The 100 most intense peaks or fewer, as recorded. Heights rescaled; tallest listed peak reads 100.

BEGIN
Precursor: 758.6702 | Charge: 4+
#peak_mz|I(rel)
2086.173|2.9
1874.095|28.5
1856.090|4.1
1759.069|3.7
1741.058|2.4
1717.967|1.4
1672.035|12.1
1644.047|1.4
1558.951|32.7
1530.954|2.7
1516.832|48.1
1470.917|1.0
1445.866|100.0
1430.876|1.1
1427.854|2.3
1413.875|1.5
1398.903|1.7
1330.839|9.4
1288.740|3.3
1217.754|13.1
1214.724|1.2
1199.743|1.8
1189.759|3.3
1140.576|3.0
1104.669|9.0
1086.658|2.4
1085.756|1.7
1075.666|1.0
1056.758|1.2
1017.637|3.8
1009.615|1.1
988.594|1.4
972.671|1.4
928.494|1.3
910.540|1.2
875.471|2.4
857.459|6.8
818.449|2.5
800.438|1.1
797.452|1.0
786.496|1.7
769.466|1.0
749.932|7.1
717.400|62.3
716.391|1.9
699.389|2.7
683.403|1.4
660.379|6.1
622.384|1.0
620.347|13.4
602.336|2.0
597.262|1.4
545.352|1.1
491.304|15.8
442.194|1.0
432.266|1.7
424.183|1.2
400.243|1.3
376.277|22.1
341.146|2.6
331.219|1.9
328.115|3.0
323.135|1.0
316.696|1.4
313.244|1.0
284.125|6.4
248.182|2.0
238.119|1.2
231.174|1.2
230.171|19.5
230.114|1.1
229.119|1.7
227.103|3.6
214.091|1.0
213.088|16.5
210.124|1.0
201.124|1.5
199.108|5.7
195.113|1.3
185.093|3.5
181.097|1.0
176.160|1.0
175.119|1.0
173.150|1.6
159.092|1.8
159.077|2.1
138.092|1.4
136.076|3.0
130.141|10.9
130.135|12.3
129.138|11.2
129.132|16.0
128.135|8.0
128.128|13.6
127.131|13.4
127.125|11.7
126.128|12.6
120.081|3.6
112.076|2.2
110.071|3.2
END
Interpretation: [+229.1629]-TTLDK[+229.1629]SLLDIISDPDAGTPEDK[+229.1629]
P(correct): 99%
Calculated monoisotopic mass: 3030.6581 Da; Mass error: -2.1 ppm; Cleavages seen: 20 of 21; Source protein: Sec1 family domain-containing protein 1 (SCFD1, Q8WVM8); Protein positions: 432-453; Species: Homo sapiens
Annotated peaks:
126.128 → reporter
127.125 → reporter
127.131 → reporter
128.128 → reporter
128.135 → reporter
129.132 → reporter
129.138 → reporter
130.135 → reporter
130.141 → reporter
159.077 → GT internal
181.097 → TP-H2O internal
185.093 → DP-CO internal
199.108 → TP internal
201.124 → SL internal
213.088 → DP internal
214.091 → DP internal isotope
227.103 → PE internal
229.119 → LD internal
230.114 → AGT internal
230.171 → cleaved tag
231.174 → cleaved tag isotope
284.125 → PDA internal
328.115 → DPD internal
331.219 → b1
341.146 → PDAG internal
376.277 → y1
432.266 → b2
442.194 → PDAGT internal
491.304 → y2
545.352 → b3
602.336 → y3-H2O
620.347 → y3
660.379 → b4
699.389 → y4-H2O
717.400 → y4
800.438 → y5-H2O
818.449 → y5
857.459 → y6-H2O
875.471 → y6
928.494 → y7-H2O
1017.637 → b5
1086.658 → b6-H2O
1104.669 → b6
1140.576 → y9-H2O
1189.759 → a7
1199.743 → b7-H2O
1217.754 → b7
1330.839 → b8
1427.854 → b9-H2O
1445.866 → b9
1530.954 → a10
1558.951 → b10
1644.047 → a11
1672.035 → b11
1741.058 → b12-H2O
1759.069 → b12
1856.090 → b13-H2O
1874.095 → b13
2086.173 → b15

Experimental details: Species of origin: Homo sapiens. The sample: strain: iPSC line with NKX2-1 GFP and SFTPC tdTomato reporters; material: iPSC-derived alveolar epithelial type 2 cells; genotype: doxycycline-inducible KRAS G12D in AAVS1; extract: whole proteome; tmt mix: doxycycline vs vehicle. Protease for the digest: trypsin. Instrument for these spectra: Q Exactive HF-X. Fragments with a clear isotope pattern were recalculated as singly charged ions.